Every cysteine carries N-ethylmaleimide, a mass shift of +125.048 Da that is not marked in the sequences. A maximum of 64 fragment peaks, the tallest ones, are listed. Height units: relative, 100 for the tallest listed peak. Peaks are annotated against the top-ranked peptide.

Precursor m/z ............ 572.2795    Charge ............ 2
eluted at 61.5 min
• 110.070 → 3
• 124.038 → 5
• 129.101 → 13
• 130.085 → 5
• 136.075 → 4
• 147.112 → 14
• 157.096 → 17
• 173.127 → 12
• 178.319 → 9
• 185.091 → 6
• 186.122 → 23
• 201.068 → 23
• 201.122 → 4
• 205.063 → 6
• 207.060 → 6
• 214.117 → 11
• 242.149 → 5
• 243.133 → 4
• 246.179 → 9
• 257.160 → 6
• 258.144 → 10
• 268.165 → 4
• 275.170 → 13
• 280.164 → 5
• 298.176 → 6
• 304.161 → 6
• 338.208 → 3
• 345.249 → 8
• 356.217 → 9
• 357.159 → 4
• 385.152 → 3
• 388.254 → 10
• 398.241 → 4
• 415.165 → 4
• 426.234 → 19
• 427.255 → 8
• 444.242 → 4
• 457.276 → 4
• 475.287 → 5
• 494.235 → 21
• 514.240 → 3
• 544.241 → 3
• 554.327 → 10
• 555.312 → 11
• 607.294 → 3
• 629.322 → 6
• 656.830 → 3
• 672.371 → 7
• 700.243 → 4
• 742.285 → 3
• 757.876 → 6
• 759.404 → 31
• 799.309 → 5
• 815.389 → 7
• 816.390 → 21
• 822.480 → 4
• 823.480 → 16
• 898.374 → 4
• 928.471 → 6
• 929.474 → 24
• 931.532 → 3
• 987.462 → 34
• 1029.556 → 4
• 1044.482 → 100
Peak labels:
- 147.112: y1
- 246.179: y2
- 345.249: y3
- 672.371: y5
- 759.404: y6
- 987.462: y7
- 494.235: y7++
- 1044.482: y8
- 157.096: b2
- 385.152: b3
- 700.243: b5
- 799.309: b6
- 898.374: b7
- 130.085: y1-NH3
- 129.101: a2
- 357.159: a3
- 415.165: int SCV
Putative peptide: VGCSCVVVK (secure, 99%)
Modified residues: only the fixed ones
Molecular formula: C49H82N12O15S2
Monoisotopic mass: 1142.5464 Da
Precursor error: -1.7 ppm
Measured neutral mass: 1142.544 Da
Cleavage: one end was not made by the enzyme
Residues whose order the peaks leave open: none

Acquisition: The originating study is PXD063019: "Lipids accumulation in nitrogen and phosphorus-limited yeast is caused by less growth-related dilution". The study covers Yarrowia lipolytica and Rhodotorula toruloides. Experimental condition: strain: IFO0880; material: cells; method: label-free data-dependent acquisition, Orbitrap Fusion Lumos. The sample was digested using trypsin. Which fragmentation method? HCD.